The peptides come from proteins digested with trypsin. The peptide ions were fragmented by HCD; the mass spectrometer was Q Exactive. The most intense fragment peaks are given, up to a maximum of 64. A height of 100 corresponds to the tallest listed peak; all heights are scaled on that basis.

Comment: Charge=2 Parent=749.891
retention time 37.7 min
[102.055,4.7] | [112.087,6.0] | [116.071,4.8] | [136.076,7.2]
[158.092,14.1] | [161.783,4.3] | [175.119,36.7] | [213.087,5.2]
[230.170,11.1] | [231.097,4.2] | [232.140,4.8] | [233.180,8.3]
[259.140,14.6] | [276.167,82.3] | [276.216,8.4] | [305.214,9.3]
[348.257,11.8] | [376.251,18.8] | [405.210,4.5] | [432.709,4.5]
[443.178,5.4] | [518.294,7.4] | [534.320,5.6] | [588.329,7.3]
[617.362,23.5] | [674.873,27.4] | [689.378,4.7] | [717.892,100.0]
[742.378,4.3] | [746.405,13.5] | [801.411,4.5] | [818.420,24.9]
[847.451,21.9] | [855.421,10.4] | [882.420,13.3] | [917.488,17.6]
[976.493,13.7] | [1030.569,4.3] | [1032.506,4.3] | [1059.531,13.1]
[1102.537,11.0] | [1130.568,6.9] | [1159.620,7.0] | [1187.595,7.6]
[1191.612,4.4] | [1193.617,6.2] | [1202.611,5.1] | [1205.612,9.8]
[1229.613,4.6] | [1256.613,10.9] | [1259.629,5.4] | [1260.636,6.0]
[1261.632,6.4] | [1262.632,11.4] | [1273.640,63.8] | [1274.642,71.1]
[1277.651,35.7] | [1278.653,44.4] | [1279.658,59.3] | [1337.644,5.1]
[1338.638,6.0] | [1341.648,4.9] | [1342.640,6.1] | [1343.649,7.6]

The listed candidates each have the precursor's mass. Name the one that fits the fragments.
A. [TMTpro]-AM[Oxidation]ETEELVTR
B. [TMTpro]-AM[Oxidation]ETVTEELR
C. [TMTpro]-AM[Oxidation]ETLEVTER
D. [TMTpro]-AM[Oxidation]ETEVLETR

Option D, [TMTpro]-AM[Oxidation]ETEVLETR. b and y ions matched to peaks: 8 for A, 5 for B, 6 for C and 10 for D.

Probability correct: 99%
Peaks accounted for: 102.055 imm. E, 112.087 imm. R-17, 158.092 y1-17, 175.119 y1, 259.140 y2-17, 276.167 y2, 305.214 intact tag, 348.257 a1, 376.251 b1, 405.210 y3, 518.294 y4, 588.329 b3-64, 617.362 y5, 689.378 b4-64, 717.892 parent-64^2, 746.405 y6, 818.420 b5-64, 847.451 y7, 882.420 b5, 917.488 b6-64, 976.493 y8, 1030.569 b7-64, 1059.531 y9-64, 1159.620 b8-64, 1205.612 b8-18